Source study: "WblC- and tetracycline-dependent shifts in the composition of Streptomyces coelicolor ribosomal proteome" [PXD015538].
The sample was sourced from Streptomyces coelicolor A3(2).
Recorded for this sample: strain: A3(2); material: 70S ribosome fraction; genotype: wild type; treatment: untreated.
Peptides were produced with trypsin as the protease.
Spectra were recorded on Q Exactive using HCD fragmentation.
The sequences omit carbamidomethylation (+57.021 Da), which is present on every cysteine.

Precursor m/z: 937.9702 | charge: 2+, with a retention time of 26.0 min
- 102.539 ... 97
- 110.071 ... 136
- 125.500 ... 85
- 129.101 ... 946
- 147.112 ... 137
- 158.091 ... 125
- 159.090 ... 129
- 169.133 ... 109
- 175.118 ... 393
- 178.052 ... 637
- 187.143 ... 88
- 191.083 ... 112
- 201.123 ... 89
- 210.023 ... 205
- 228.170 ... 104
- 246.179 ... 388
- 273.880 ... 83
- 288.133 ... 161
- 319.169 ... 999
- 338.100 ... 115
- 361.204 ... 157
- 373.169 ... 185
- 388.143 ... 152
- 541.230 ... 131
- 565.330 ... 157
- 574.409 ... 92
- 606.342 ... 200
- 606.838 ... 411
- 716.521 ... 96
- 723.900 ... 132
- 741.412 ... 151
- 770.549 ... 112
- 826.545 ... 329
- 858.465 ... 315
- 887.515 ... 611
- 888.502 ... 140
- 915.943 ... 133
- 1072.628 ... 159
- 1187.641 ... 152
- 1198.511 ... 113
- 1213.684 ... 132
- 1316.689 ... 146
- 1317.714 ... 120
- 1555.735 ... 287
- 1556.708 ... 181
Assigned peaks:
147.112  y1 +K
246.179  y2 +V
361.204  y3 +D
887.515  y8
1072.628  y10 +GK
1187.641  y11 +D
1316.689  y12 +E
373.169  b4
129.101  y1-H2O
228.170  y2-H2O
541.230  b5-H2O
159.090  immonium W
Top hit: DGVTWEDGKPITSKDVK (confidence 99%)
Modifications: none | Monoisotopic mass: 1873.9422 Da | Precursor error: -8.7 ppm | Explained intensity: 33% | From protein: Oligopeptide-binding lipoprotein (SCO5477, O86572) | Protein positions: 137-153 | Species: Streptomyces coelicolor | Order not shown by the fragments: D1-T4, G8-K9, P10-K14